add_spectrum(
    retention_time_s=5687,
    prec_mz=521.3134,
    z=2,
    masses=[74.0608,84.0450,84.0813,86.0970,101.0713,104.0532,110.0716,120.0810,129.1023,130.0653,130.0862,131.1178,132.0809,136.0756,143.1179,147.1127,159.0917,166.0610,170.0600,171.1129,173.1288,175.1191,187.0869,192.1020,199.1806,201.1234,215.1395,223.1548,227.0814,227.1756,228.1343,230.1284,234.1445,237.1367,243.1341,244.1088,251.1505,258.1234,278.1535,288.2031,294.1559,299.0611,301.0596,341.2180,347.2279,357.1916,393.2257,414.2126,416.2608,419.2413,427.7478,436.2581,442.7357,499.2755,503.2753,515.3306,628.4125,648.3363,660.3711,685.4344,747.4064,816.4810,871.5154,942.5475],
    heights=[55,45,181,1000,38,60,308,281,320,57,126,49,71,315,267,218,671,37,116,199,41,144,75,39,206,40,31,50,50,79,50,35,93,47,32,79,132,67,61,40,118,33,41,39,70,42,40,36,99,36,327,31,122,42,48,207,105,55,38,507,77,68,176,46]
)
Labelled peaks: [(84.0450, "Imm-Q-17"), (86.0970, "Imm-L/I"), (101.0713, "Imm-Q"), (143.1179, "a2"), (159.0917, "Imm-W"), (171.1129, "b2"), (175.1191, "y1"), (228.1343, "int. VQ"), (230.1284, "int. AW-28"), (244.1088, "int. WG"), (258.1234, "int. AW"), (288.2031, "y2"), (341.2180, "int. LVQ"), (357.1916, "b3"), (414.2126, "b4"), (416.2608, "y3"), (427.7478, "y7-17^2"), (436.2581, "y7^2"), (515.3306, "y4"), (628.4125, "y5"), (685.4344, "y6"), (871.5154, "y7"), (942.5475, "y8")]
Match: VAWGLVQIR
Confidence: 0.99
Formula: C49H80N14O11; Calculated monoisotopic mass: 1040.6131 Da; Share of listed intensity explained: 52%; Backbone bonds with an ion: 8 of 8; Organism: Nematostella vectensis

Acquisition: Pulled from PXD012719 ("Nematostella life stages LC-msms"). The analysed material came from Nematostella vectensis. Proteolysis: trypsin. Instrument: Q Exactive, HCD.